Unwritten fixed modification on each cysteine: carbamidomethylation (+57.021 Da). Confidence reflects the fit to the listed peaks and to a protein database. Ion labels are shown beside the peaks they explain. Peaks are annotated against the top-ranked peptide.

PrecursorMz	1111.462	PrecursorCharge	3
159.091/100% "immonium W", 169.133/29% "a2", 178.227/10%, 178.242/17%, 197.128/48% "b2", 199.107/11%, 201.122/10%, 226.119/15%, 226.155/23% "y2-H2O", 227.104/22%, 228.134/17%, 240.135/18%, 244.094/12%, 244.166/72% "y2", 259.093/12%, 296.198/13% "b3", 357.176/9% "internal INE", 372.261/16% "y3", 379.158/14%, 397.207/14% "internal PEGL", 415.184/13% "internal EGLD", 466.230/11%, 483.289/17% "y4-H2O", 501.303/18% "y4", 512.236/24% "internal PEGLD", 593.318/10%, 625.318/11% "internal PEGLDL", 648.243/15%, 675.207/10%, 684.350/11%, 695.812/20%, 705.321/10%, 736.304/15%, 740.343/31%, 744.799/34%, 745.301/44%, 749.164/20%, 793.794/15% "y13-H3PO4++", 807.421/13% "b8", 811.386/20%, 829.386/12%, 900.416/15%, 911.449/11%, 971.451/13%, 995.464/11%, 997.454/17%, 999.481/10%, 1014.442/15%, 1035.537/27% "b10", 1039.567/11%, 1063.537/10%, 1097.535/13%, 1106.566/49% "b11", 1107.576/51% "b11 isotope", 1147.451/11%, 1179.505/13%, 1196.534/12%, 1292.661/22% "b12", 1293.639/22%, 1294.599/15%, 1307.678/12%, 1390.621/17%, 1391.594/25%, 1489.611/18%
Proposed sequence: VPVPEGLDLDAWINEPPS[+79.9663]DS[+79.9663]ES[+79.9663]EDEKPK (confidence 75%); alternatively something unlisted (confidence 25%)
Precursor neutral mass: 3331.364 Da

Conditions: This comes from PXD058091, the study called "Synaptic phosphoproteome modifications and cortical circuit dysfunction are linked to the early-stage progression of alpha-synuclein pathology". The analysed material came from Mus musculus. Recorded for this sample: strain: C57; material: sensorimotor cortex homogenate; treatment: monomeric alpha-synuclein (control); time: 3 months post-injection; extract: phosphopeptide enrichment (PolyMAC). The sample was digested using trypsin. Setup: Orbitrap Fusion Lumos, HCD.